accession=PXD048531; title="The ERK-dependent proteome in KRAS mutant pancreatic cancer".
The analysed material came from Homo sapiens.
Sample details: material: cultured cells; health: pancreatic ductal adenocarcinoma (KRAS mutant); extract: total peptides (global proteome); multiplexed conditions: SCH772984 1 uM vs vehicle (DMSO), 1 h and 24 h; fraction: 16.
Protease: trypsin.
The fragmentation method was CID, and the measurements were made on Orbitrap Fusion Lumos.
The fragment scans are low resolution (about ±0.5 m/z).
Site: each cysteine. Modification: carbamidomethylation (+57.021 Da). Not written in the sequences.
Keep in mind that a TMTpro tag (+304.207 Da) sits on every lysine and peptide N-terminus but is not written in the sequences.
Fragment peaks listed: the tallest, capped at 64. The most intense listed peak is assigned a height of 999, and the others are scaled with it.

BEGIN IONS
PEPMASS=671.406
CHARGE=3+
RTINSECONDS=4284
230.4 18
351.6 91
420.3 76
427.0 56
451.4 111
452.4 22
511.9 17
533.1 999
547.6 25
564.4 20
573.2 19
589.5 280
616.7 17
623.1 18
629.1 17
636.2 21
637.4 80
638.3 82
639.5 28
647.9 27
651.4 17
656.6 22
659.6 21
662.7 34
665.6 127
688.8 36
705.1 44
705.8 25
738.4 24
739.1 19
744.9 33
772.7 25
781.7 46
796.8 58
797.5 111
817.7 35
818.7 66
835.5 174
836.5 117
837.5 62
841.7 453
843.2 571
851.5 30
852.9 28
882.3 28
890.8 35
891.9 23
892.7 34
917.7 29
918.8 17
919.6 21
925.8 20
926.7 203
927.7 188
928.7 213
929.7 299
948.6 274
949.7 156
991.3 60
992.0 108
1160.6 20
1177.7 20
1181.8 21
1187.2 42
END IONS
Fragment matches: b4++ (533.1) | b5++ (589.5) | y5+ (948.6) | y4+ (835.5) | precursor-H2O+++ (665.6) | y4+ iso1 (836.5) | y1+ (451.4) | b6++ (638.3) | y2+ (637.4) | b1+ (420.3) | b2++ (427.0) | b8++ (781.7) | y3+ (738.4) | y1+ iso1 (452.4) | y7+ (1160.6) | b5+ (1177.7)
Candidate sequences:
#1 DKPDLPTWK (prob. 99%)
PTMs: only the fixed ones
Elemental formula: C75[13C]21H153N15[15N]6O24
Matched intensity: 42%
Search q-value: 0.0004
Observed mass: 2011.196 Da
Order taken from the database: P3-D4